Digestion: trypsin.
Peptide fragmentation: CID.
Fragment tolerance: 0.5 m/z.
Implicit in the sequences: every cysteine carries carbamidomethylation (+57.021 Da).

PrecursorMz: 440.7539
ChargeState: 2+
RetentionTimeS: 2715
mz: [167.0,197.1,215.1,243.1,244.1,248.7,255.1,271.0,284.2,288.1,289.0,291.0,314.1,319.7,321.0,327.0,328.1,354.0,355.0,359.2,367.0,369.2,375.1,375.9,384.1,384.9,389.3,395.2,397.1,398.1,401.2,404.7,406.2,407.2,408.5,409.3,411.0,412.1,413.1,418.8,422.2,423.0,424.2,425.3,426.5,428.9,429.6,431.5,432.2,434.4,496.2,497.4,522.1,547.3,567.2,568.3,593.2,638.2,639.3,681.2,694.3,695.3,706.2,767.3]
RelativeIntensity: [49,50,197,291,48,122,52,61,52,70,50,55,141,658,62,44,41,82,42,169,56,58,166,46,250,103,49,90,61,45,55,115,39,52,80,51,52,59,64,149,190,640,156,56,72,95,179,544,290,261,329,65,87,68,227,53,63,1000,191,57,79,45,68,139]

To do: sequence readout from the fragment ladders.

Precursor record: m/z 440.7539 | charge 2+ | neutral mass 879.493 Da.

y fragments, read from the C-terminus, starting with one water and one proton (19.018):
y2 288.1: +269.1 = a gap, perhaps L/I + R
y3 359.2: +71.1 = A
y4 496.2: +137.0 = H
y5 567.2: +71.0 = A
y6 638.2: +71.0 = A
y7 767.3: +129.1 = E
The last y ion falls 113.2 short of MH+, which corresponds to L/I

b fragments, read from the N-terminus, starting with one proton (1.007):
b2 243.1: +242.1 = a gap, perhaps E + L/I, or K/Q + N
b3 314.1: +71.0 = A
b5 522.1: +208.0 = a gap, perhaps A + H
b6 593.2: +71.1 = A
The gap from the last b ion to the whole peptide (MH+, less water) is 269.3, which corresponds to a gap, perhaps L/I + R

Together the steps give LEAAHA[gap 269.1], with each open stretch written as its mass. L is written for L/I.

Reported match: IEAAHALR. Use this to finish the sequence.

LR accounts for the 269.1 gap (calc. 269.185).
The whole peptide comes to 879.493 Da, against 879.493 measured.

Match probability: 99%
Labelled peaks: 215.1 a2 | 243.1 b2 | 248.7 y4++ | 288.1 y2 | 314.1 b3 | 319.7 y6++ | 359.2 y3 | 367.0 b4-H2O | 384.1 y7++ | 431.5 p-H2O++ | 496.2 y4 | 497.4 y4 iso1 | 522.1 b5 | 567.2 y5 | 568.3 y5 iso1 | 593.2 b6 | 638.2 y6 | 639.3 y6 iso1 | 767.3 y7